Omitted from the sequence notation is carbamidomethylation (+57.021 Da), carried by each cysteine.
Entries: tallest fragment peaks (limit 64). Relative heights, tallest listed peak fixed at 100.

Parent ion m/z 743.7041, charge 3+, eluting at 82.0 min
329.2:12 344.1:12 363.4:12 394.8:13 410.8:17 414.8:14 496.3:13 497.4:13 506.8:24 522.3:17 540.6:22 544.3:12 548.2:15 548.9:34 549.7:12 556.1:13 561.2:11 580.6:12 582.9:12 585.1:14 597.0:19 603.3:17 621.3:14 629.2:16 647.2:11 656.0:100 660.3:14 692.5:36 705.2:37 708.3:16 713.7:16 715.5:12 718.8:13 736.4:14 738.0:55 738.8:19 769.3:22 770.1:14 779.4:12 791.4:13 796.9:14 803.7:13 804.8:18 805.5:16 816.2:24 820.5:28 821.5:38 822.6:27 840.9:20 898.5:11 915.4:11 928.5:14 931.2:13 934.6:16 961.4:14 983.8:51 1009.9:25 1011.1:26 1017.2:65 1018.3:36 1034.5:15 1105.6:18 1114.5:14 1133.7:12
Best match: PVNTFVHESLADVQAVCSQK
Confidence in the match: confident
Precursor mass error: +0.4 ppm; Share of listed intensity explained: 32%; Bonds covered: 9 of 19; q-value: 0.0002; Protein match: Ribonuclease pancreatic (RNASE1, P61823); Position in protein: 68-87; Stretches of unproven order: P1-V2, N3-L10, S18-K20
Annotated peaks:
* 410.8 = y7++
* 522.3 = y4
* 621.3 = y5
* 656.0 = b12++
* 692.5 = y6
* 705.2 = b13++
* 738.0 = precursor-H2O+++
* 820.5 = y7
* 934.6 = b17++
* 1017.2 = y18++
* 1034.5 = y9
* 1105.6 = y10

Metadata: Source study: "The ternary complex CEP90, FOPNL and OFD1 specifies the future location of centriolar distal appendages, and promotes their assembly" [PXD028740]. Material from Homo sapiens was analysed. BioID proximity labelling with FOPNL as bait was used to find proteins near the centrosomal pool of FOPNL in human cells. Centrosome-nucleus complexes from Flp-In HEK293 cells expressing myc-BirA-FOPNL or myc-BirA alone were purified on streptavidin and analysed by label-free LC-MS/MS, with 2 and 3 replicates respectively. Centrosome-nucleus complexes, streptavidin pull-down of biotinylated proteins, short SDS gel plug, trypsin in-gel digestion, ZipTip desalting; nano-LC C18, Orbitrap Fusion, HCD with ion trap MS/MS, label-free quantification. Sample details: strain: HEK293 Flp-In T-REx; material: centrosome-nucleus complexes; extract: streptavidin pull-down (BioID). The enzyme used for digestion was trypsin. Setup: Orbitrap Fusion, CID. Fragment m/z values are accurate only to about 0.5.